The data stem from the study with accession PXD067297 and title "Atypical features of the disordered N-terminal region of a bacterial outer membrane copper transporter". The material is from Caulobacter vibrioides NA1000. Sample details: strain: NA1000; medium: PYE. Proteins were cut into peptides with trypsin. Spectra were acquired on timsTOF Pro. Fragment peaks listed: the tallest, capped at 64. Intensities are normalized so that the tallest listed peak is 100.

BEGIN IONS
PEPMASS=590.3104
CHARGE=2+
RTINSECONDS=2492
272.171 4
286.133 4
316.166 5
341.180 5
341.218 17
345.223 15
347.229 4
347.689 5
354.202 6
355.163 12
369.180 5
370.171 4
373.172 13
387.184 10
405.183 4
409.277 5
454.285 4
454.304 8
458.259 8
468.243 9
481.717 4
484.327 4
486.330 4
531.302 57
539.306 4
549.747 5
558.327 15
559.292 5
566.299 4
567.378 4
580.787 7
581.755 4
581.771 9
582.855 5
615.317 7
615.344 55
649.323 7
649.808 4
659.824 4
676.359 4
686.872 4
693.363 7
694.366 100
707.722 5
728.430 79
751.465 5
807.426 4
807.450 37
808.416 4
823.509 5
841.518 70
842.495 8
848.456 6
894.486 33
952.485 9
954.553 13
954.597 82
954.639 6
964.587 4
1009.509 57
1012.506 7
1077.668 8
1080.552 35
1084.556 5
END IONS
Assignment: VADSLYWLGR
P(correct): 99%
Modifications: none
Elemental formula: C55H82N14O15
Monoisotopic mass: 1178.6084 Da
Error: -1.8 ppm
Bonds covered: 7 of 9
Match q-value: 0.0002
Taxon: Caulobacter vibrioides
Observed mass: 1178.606 Da
Residues whose order the peaks leave open: L8-R10
Fragment matches: 694.37 (y(5)), 531.30 (y(4)), 1009.51 (y(8)), 807.45 (y(6)), 1080.55 (y(9)), 894.49 (y(7)), 345.22 (y(3)), 373.17 (b(4)), 355.16 (b(4)-H2O), 468.24 (b(5)-H2O), 649.32 (b(6)), 347.69 (y(5)++)